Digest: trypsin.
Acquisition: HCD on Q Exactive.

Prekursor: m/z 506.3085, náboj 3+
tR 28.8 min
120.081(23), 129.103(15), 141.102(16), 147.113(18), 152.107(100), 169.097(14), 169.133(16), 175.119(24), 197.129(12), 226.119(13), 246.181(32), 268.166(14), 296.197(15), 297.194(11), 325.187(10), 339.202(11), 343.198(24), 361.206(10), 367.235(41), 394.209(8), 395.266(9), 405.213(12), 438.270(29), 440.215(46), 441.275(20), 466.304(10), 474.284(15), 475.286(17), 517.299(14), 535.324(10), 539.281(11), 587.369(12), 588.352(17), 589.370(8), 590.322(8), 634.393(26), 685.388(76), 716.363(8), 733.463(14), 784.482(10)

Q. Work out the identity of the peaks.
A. 147.113 y1 +K, 246.181 y2 +V, 361.206 y3 +D, 517.299 y5 +GV, 685.388 y7 +PA, 343.198 y7 2+, 367.235 b3 +VAK(+68.03), 438.270 b4 +A, 535.324 b5 +P, 268.166 b5 2+, 634.393 b6 +V, 733.463 b7 +V, 129.103 y1-H2O, 226.119 internal PAG, 296.197 internal PVV, 325.187 internal VPAG, 339.202 internal AK(+68.03)A, 395.266 internal PVVV, 440.215 internal PAGVD, 539.281 internal PAGVDV

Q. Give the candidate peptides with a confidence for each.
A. VAK(+68.03)APVVVPAGVDVK - confident

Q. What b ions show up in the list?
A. b3, b4, b5, b6 and b7.

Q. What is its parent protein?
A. Large ribosomal subunit protein uL6 (rplF, P0AG57), residues 4 to 18.

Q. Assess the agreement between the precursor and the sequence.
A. Calculated m/z: 506.3081; error: +0.8 ppm.